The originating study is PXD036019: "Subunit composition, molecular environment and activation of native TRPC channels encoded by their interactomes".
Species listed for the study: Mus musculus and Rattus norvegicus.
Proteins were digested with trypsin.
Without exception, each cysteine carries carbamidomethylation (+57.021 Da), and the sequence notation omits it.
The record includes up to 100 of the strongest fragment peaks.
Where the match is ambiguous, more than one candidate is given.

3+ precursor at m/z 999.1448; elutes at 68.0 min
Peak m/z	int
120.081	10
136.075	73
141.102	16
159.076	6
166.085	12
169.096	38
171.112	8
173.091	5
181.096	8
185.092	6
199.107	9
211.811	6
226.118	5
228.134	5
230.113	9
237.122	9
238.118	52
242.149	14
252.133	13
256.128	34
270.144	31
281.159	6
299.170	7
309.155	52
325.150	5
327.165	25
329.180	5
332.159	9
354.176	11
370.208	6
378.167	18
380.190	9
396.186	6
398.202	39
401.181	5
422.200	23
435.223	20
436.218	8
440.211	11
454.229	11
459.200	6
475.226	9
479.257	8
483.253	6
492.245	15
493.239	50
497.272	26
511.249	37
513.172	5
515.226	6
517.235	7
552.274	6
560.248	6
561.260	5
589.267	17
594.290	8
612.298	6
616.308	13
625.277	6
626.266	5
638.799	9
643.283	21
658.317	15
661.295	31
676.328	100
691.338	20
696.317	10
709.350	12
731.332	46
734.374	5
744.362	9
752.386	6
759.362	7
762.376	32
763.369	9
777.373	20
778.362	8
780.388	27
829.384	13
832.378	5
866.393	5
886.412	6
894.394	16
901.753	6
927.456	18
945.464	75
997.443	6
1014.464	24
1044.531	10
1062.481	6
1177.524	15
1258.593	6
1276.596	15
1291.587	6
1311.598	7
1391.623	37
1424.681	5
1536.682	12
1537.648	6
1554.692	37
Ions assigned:
166.09 y1
237.12 y2
435.22 y4
492.25 y5
676.33 y7
777.37 y8
945.46 y10
1044.53 y11
242.15 b2
299.17 b3
459.20 b4
560.25 b5
661.30 b6
829.38 b8
886.41 b9
1014.46 b10
1177.52 b11
1276.60 b12
1391.62 b13
1554.69 b14
561.26 y6-H2O
658.32 y7-H2O
759.36 y8-H2O
927.46 y10-H2O
281.16 b3-H2O
643.28 b6-H2O
997.44 b10-NH3
1258.59 b12-H2O
1536.68 b14-H2O
1537.65 b14-NH3
141.10 internal PA-CO
159.08 internal AS
169.10 internal PA
171.11 internal AV
173.09 internal AT
181.10 internal TP-H2O
185.09 internal PS
199.11 internal TP
226.12 internal PAG
230.11 internal ASA
238.12 internal PAS-H2O
252.13 internal TPA-H2O
256.13 internal PAS
270.14 internal TPA
327.17 internal TPAG
329.18 internal SAAV
332.16 internal YPA
354.18 internal PAGQ
378.17 internal YVD
398.20 internal PASAA
440.21 internal PSGPT
454.23 internal PATPS
497.27 internal PASAAV
511.25 internal PATPSG
517.24 internal PAGQY
616.31 internal PAGQYV
120.08 F immonium
136.08 Y immonium
Suggested sequence: LQGCTTPAGQYVDYPASAAVPATPSGPTAF, probability 0.99
Precursor error: +1.9 ppm; Intensity explained: 69%; Backbone bonds with an ion: 20 of 29; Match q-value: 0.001; Precursor neutral mass: 2994.413 Da